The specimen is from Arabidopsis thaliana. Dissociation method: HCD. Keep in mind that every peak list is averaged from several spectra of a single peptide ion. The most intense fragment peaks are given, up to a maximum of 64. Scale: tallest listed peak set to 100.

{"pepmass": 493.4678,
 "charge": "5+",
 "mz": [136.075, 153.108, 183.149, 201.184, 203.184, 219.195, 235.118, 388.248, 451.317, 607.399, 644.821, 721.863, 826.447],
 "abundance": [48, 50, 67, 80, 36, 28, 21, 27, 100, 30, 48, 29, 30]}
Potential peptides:
  (+304.21)-TFC(+57.02)IPHGGGGPGM(+15.99)GPIGVK(+304.21) (0.90)
Monoisotopic mass: 2462.3024 Da
Peak labels: 451.317 [y1], 644.821 [b10++], 826.447 [b4], 607.399 [y3], 721.863 [b12++]